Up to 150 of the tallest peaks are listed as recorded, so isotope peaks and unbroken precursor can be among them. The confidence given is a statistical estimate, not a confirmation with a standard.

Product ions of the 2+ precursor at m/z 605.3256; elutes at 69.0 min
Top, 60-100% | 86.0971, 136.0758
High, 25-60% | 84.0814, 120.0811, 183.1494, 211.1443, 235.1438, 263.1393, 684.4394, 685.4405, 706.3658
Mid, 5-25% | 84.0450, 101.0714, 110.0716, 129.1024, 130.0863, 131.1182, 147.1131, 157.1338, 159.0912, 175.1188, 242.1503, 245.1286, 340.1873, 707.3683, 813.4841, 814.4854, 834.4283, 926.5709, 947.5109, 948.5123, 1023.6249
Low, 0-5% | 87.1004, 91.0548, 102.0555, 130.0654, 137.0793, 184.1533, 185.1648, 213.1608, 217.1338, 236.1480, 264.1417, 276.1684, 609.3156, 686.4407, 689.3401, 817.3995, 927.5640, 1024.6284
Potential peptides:
1. YVLQPFWTR, probability 99%
Modifications: none
Calculated monoisotopic mass: 1208.6342 Da
Mass error: +2.0 ppm
Bond coverage: 6 of 8
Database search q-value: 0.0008
Observed mass: 1208.637 Da
Order taken from the database: Y1-V2, F6-W7
Ions assigned: 86.0971 [immonium L/I] | 136.0758 [immonium Y] | 235.1438 [a2] | 706.3658 [y5] | 120.0811 [immonium F] | 263.1393 [b2] | 175.1188 [y1] | 947.5109 [y7] | 707.3683 [y5+i] | 84.0450 [immonium Q-NH3] | 101.0714 [immonium Q] | 948.5123 [y7+i] | 159.0912 [immonium W] | 245.1286 [b2-H2O] | 834.4283 [y6] | 242.1503 [LQ internal] | 236.1480 [a2+i] | 185.1648 [VL-CO internal] | 87.1004 [immonium L/I+i] | 817.3995 [y6-NH3] | 609.3156 [y4] | 137.0793 [immonium Y+i] | 689.3401 [y5-NH3] | 213.1608 [VL internal] | 264.1417 [b2+i] | 276.1684 [y2]

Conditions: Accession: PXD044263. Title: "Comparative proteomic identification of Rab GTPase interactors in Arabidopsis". Organism(s): Arabidopsis thaliana. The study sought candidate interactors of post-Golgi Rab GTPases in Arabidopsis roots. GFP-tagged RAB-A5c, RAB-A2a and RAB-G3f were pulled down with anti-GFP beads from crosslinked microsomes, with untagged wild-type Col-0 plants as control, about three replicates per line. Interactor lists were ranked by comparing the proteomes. Conditions of this sample: strain: Col-0; material: roots; treatment: naphthyl acetic acid; dose: 5 µM; time: 3 days after treatment (17 days growth); medium: 0.3x Murashige and Skoog, 1% sucrose, liquid; extract: anti-GFP co-immunoprecipitation of crosslinked microsomes. The digesting enzyme was trypsin. MS instrument: Q Exactive.